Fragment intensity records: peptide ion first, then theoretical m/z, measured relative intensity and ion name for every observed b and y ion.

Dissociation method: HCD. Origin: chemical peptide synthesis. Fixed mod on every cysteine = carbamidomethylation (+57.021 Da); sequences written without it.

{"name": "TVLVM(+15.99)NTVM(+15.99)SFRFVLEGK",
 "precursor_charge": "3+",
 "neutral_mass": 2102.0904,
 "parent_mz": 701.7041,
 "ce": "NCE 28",
 "x": [147.113,201.123,204.134,314.207,333.177,615.321,664.855,715.379,772.401,845.918,895.452,951.994,1229.635],
 "abundance": [0.16,0.67,0.23,0.30,0.10,0.08,0.07,0.15,0.46,1.00,0.69,0.72,0.05],
 "label": ["y1","b2","y2","b3","y3","y10++","y11++","y12++","y13++","y14++","y15++","y16++","y10"]}

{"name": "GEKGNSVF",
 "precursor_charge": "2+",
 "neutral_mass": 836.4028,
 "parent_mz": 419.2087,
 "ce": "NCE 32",
 "x": [166.086,187.071,265.155,287.135,315.166,372.188,466.230,486.231,523.251,573.263,651.346,672.331],
 "abundance": [1.00,0.05,0.02,0.02,0.03,0.04,0.03,0.05,0.03,0.45,0.02,0.07],
 "label": ["y1","b2","y2","b6++","b3","b4","y4","b5","y5","b6","y6","b7"]}

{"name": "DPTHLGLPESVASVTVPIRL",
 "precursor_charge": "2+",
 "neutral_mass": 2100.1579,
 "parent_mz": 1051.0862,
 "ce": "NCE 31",
 "x": [213.087,288.203,314.135,451.194,498.340,564.278,621.299,698.456,734.383,831.436,884.556,894.523,945.046,955.594,985.539,993.573,1141.694,1367.789,1480.873,1537.895],
 "abundance": [0.05,0.04,0.04,0.37,0.39,0.48,0.37,0.16,0.84,0.04,0.07,0.33,0.12,0.12,0.13,0.68,0.08,1.00,0.06,0.23],
 "label": ["b2","y2","b3","b4","y4","b5","b6","y6","b7","b8","y8","y17++","y18++","y9","b19++","y19++","y11","y13","y14","y15"]}

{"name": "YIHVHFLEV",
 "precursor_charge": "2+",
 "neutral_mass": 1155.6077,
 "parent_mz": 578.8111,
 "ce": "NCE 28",
 "x": [118.086,247.129,277.155,325.674,360.213,399.208,414.214,440.737,455.750,497.279,507.281,513.282,520.272,644.340,650.341,743.409,797.409,880.468,910.493,993.552,1039.536],
 "abundance": [0.15,0.18,0.12,0.05,0.06,0.56,0.28,0.23,0.42,0.10,0.03,0.19,1.00,0.17,0.43,0.10,0.62,0.44,0.45,0.03,0.21],
 "label": ["y1","y2","b2","b5++","y3","b6++","b3","y7++","b7++","y8++","y4","b4","b8++","y5","b5","y6","b6","y7","b7","y8","b8"]}

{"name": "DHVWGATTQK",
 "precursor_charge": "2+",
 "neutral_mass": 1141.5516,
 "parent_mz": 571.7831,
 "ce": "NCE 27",
 "x": [147.113,253.093,275.171,333.653,352.162,376.219,384.177,396.206,434.701,445.740,477.267,514.270,538.241,548.304,595.262,605.325,666.299,767.347,791.405,868.395,890.473,996.453],
 "abundance": [0.06,1.00,0.04,0.01,0.66,0.05,0.01,0.01,0.01,0.01,0.04,0.15,0.07,0.03,0.03,0.24,0.04,0.02,0.56,0.01,0.32,0.02],
 "label": ["y1","b2","y2","b6++","b3","y3","b7++","y7++","b8++","y8++","y4","y9++","b4","y5","b5","y6","b6","b7","y7","b8","y8","b9"]}

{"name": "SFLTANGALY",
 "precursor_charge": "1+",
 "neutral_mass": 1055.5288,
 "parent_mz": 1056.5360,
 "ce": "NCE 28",
 "x": [182.081,235.108,295.165,348.192,366.202,423.224,449.239,520.277,537.267,608.304,634.320,691.341,709.352,762.378,822.436,875.462],
 "abundance": [0.03,0.51,0.32,0.50,0.04,0.04,0.58,0.45,0.32,0.29,0.31,0.83,0.44,1.00,0.22,0.53],
 "label": ["y1","b2","y2","b3","y3","y4","b4","b5","y5","y6","b6","b7","y7","b8","y8","b9"]}

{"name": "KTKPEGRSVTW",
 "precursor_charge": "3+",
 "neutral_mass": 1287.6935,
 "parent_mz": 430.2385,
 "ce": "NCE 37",
 "x": [205.097,230.150,306.145,321.184,353.188,358.245,399.235,442.751,466.235,492.285,530.283,542.809,648.346,705.368,834.410,884.495,931.463,983.563],
 "abundance": [1.00,0.71,0.29,0.01,0.01,0.07,0.04,0.06,0.11,0.08,0.02,0.05,0.02,0.13,0.06,0.02,0.34,0.01],
 "label": ["y1","b2","y2","b6++","y6++","b3","b7++","b8++","y8++","b9++","y9++","b10++","y5","y6","y7","b8","y8","b9"]}

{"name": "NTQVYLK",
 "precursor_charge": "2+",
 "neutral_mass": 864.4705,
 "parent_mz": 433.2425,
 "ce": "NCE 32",
 "x": [147.113,216.098,260.197,344.156,376.221,423.260,443.225,522.329,650.387,719.372,751.435],
 "abundance": [1.00,0.28,0.65,0.10,0.10,0.88,0.06,0.80,0.44,0.03,0.27],
 "label": ["y1","b2","y2","b3","y6++","y3","b4","y4","y5","b6","y6"]}